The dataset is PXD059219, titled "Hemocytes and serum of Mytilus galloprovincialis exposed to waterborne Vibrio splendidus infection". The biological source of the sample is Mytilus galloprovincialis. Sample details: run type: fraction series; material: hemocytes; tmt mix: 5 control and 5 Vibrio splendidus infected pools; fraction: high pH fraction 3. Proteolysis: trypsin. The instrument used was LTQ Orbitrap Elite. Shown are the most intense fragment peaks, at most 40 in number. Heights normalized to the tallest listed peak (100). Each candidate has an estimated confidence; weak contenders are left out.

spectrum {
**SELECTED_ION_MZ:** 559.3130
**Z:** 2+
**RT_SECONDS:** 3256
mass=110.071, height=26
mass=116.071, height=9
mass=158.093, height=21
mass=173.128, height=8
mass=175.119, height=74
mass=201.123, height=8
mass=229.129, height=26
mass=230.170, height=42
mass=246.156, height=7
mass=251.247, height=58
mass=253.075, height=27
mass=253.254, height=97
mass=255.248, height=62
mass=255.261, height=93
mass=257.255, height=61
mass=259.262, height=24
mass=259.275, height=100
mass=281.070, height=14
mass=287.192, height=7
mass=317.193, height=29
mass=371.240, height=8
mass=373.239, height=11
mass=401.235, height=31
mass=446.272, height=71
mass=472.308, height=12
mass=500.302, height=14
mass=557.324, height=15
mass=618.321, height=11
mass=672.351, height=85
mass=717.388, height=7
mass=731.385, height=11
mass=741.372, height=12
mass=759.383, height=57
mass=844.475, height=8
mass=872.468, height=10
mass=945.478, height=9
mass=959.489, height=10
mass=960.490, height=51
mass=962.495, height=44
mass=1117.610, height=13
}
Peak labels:
| m/z | ion |
|---|---|
| 672.351 | b(5)+ |
| 175.119 | y(1)+ |
| 446.272 | y(4)+ |
| 759.383 | b(6)+ |
| 230.170 | cleaved tag |
| 401.235 | b(2)+ |
| 229.129 | y(2)-NH3+ |
| 158.093 | y(1)-NH3+ |
| 557.324 | b(4)+ |
| 500.302 | b(3)+ |
| 1117.610 | parent+ |
| 472.308 | a(3)+ |
| 741.372 | b(6)-H2O+ |
| 373.239 | a(2)+ |
| 731.385 | a(6)+ |
| 618.321 | y(6)+ |
| 872.468 | b(7)+ |
| 844.475 | a(7)+ |
| 246.156 | y(2)+ |
| 287.192 | b(1)+ |
| 717.388 | y(7)+ |
Match: [TMT6plex]-GNVGDSLAR [0.99]
Theoretical neutral mass: 1116.6090 Da
Matched intensity: 42%
Residues the ladder does not order: none